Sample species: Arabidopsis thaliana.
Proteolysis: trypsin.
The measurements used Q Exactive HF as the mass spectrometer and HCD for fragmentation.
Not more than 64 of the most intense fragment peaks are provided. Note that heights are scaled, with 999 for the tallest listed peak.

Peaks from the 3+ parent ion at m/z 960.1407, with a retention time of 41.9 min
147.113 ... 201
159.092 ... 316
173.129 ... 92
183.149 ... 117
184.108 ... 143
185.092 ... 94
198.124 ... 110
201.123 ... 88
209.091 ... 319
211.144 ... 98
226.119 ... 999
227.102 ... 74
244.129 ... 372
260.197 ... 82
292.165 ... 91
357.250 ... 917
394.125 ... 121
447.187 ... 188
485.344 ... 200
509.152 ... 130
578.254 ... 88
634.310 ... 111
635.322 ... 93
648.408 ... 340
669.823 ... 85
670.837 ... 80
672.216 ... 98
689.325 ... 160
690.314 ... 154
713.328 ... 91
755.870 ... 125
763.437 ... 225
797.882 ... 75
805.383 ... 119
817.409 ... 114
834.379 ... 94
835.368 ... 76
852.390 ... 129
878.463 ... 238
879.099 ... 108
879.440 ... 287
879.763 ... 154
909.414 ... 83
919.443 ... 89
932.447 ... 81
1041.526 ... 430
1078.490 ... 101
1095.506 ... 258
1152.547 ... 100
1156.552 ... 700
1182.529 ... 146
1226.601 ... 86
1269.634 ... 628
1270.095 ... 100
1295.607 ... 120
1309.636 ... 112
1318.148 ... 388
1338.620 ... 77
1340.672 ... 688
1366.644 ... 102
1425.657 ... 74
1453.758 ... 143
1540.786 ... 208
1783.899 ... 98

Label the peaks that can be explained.
147.11 = y1 +K, 260.20 = y2 +L, 357.25 = y3 +P, 485.34 = y4 +K, 648.41 = y5 +Y, 763.44 = y6 +D, 878.46 = y7 +D, 1041.53 = y8 +Y, 1156.55 = y9 +D, 1269.63 = y10 +L, 635.32 = y10 2+, 1340.67 = y11 +A, 670.84 = y11 2+, 1453.76 = y12 +I, 1540.79 = y13 +S, 1783.90 = y15 +GW, 1318.15 = y22 2+, 879.10 = y22 3+, 244.13 = b2 +DK, 690.31 = b6, 932.45 = b8 +NK, 1095.51 = b9 +Y, 1338.62 = b11 +GW, 1425.66 = b12 +S, 713.33 = b12 2+, 805.38 = b14 2+ +IA, 919.44 = b16 2+ +LD, 1366.64 = b23 2+, 1309.64 = y22-NH3 2+, 226.12 = b2-H2O, 227.10 = b2-NH3, 1078.49 = b9-NH3, 173.13 = SI-CO internal, 183.15 = PL-CO internal, 185.09 = PS internal, 201.12 = SI internal, 211.14 = PL internal, 292.17 = KY internal, 394.13 = DYD internal, 447.19 = PSFD internal, 509.15 = DYDD internal, 689.33 = PSFDNK internal, 159.09 = W immonium, 879.44 = y22 3+ 13C

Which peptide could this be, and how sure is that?
DKPSFDNKYGWSIALDYDDYKPLK
Est. probability: 0.99